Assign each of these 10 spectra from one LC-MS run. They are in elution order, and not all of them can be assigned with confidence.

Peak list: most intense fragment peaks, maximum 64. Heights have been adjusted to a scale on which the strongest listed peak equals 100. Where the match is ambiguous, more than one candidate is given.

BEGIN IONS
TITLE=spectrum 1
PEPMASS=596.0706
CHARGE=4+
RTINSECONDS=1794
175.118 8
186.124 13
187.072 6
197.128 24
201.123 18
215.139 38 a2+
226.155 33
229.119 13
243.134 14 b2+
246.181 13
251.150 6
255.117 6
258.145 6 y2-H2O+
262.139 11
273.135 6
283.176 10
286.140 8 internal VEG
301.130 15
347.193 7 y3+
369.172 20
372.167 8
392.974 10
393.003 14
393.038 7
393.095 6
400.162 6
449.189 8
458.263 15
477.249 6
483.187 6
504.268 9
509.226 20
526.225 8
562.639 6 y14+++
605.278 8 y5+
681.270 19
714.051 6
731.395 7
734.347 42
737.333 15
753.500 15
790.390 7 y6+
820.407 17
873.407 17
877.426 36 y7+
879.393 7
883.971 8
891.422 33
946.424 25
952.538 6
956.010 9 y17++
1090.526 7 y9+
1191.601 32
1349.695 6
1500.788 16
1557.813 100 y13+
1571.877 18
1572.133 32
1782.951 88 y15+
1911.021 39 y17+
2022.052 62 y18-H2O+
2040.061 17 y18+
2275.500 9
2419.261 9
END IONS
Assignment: ELVEGAPKPLKENVSK[+57.0215]EEAEK
Est. probability: 75%

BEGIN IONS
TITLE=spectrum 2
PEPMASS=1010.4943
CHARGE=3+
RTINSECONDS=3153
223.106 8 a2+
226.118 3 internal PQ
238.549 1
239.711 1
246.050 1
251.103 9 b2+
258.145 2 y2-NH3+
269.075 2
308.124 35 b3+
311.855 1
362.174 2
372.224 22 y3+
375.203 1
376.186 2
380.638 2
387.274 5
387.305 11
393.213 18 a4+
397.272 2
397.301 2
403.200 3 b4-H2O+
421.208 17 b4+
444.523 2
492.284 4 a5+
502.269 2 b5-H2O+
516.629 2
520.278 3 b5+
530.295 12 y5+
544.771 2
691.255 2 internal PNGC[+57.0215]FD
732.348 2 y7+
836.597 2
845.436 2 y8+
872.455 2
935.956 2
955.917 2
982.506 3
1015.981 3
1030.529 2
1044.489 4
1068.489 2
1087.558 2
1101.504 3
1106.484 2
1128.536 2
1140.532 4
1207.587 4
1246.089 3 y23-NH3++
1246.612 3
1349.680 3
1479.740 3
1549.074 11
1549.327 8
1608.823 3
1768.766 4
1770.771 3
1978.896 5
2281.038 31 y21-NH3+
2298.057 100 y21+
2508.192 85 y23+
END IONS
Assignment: SYGLVPLPNGC[+57.0215]FDESGRPVHISDGTPQK selected as M+2
Est. probability: 90%

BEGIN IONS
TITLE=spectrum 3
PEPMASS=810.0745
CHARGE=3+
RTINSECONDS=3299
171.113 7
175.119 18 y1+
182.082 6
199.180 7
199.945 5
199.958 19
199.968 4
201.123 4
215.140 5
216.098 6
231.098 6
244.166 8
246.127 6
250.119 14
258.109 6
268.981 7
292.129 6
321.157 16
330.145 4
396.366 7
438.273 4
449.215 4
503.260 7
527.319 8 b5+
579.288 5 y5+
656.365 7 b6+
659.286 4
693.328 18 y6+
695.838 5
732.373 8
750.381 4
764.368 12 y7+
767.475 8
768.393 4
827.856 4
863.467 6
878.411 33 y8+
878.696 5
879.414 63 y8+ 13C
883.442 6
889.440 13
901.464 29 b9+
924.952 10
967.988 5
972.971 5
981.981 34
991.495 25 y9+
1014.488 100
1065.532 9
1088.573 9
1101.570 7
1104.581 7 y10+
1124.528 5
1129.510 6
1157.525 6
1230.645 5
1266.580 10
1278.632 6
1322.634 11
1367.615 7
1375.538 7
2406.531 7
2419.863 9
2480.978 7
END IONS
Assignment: KGEIVESGTYQELINANGEFAR selected as M+3
Est. probability: 90%

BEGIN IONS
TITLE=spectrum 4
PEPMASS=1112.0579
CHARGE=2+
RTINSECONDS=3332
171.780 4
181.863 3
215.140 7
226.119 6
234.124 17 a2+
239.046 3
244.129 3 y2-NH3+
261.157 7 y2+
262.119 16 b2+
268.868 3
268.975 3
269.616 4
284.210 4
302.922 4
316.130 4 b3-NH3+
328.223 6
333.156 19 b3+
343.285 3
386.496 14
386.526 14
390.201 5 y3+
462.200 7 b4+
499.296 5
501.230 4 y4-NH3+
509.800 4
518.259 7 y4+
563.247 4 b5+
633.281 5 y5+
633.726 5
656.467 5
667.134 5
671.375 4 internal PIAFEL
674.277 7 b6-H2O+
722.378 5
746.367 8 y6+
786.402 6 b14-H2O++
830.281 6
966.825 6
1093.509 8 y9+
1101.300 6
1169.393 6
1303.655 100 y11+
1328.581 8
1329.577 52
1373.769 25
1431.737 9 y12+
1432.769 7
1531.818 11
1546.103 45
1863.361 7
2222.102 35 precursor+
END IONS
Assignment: NFAETEVKPIAFELDQENK selected as M+1
Est. probability: 99%

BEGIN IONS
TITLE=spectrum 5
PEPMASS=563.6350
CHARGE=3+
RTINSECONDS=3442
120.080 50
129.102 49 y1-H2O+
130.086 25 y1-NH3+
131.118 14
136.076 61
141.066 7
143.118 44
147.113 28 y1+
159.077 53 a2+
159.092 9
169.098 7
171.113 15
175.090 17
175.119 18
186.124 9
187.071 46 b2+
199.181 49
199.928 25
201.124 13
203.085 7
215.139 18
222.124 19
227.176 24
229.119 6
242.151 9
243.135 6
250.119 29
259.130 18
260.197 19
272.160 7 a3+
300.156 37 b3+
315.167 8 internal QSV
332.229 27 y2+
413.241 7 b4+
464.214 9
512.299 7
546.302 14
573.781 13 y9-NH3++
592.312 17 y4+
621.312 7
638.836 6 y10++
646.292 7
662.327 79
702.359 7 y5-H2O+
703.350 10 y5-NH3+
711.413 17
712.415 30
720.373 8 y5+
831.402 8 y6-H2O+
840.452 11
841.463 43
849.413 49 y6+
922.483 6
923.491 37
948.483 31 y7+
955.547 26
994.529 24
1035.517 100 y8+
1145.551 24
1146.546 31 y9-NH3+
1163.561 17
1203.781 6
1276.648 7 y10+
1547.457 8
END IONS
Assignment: DALLLQSVEQMEK[+57.0215]K
Est. probability: 75%

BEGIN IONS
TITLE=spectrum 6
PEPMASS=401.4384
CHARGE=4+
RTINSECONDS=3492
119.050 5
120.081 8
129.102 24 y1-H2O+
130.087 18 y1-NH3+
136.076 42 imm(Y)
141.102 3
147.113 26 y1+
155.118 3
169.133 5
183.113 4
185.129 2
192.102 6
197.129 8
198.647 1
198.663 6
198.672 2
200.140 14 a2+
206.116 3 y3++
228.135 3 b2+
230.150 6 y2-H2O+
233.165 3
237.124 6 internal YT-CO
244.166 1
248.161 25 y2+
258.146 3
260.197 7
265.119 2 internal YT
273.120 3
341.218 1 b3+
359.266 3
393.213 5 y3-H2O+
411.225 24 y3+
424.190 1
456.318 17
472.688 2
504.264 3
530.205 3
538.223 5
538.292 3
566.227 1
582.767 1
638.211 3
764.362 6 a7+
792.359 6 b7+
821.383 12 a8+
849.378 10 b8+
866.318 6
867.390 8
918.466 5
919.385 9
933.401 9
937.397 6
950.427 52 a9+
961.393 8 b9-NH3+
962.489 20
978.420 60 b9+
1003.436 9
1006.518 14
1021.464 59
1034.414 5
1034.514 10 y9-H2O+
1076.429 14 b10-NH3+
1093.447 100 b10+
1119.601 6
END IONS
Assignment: NLLDGLQGEDVYTK plus a calcium ion in place of two protons (+37.947 Da), site not determined
Est. probability: 90%

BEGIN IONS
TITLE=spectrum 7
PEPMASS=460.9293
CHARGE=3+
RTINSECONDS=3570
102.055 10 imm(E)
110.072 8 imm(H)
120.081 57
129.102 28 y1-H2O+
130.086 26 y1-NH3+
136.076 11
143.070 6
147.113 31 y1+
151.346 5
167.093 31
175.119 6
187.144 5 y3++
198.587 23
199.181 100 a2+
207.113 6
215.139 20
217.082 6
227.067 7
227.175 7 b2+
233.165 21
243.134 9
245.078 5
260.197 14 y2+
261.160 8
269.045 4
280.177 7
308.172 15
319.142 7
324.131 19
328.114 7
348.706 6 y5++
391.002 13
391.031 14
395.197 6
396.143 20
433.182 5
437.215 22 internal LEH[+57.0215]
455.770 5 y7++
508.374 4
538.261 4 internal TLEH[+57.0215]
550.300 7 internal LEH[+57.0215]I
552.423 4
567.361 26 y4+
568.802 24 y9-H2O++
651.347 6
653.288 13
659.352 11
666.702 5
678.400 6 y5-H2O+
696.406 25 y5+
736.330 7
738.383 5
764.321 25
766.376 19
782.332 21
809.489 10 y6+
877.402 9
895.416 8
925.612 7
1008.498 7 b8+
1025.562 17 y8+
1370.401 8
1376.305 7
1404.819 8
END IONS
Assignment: LIEDTLEH[+57.0215]ILK
Est. probability: 75%

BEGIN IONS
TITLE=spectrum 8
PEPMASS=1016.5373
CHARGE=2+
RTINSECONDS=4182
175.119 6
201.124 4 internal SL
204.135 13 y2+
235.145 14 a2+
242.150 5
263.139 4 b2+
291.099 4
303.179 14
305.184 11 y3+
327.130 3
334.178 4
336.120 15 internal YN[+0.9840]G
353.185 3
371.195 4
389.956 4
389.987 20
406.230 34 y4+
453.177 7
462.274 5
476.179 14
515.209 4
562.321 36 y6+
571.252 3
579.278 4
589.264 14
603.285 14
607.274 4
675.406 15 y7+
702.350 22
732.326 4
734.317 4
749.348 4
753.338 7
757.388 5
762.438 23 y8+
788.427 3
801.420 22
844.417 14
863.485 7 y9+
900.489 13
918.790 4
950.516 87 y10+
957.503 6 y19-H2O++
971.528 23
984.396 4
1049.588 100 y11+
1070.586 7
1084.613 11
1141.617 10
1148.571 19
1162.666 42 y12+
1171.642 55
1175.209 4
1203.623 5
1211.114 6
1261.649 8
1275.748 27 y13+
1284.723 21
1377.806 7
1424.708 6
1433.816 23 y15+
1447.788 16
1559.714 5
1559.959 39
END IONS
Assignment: VYN[+0.9840]GYGTLIVSTSLGVTTGK selected as M+1
Est. probability: 90%

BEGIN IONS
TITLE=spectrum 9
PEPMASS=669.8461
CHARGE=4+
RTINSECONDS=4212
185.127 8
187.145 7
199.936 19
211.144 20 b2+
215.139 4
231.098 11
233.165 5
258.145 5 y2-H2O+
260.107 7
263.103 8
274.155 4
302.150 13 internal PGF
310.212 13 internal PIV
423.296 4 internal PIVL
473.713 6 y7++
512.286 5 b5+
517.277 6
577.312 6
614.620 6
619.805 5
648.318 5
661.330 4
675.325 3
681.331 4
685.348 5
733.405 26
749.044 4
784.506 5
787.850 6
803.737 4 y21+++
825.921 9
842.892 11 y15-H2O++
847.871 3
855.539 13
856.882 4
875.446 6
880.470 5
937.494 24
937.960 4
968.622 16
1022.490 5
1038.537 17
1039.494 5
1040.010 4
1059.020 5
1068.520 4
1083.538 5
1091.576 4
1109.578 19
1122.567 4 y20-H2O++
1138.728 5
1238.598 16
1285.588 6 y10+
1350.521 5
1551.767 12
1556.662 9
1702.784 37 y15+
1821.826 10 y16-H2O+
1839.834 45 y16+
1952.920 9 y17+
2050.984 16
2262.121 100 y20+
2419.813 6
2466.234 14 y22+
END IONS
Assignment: IPGFPIVLHGSSSVPIEYVQEIEK with a calcium ion in place of two protons (+37.947 Da) (unlocalised)
Est. probability: 40%

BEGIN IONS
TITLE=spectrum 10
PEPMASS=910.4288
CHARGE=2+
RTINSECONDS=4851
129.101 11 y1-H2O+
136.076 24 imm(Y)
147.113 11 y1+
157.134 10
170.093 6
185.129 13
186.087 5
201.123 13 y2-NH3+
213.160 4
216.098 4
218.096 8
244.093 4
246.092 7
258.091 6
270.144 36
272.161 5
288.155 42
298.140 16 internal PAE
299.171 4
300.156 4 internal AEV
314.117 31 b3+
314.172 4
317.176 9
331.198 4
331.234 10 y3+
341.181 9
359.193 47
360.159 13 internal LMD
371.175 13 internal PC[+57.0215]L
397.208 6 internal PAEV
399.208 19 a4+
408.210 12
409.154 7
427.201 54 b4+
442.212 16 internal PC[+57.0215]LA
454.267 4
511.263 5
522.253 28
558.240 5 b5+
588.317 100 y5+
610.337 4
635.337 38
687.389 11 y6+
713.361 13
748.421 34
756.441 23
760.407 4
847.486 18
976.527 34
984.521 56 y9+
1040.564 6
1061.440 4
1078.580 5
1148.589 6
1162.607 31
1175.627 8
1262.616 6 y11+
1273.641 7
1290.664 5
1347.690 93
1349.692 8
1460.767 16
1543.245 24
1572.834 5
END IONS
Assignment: C[+39.9949]VALMDYPAEVPC[+57.0215]LAK
Est. probability: 70%

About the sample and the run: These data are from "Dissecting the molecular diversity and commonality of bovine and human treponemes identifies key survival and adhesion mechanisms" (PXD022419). Experimental condition: organism: Treponema phagedenis; material: cell pellet. Proteolytic enzyme: trypsin. For these measurements the instrument was Q Exactive.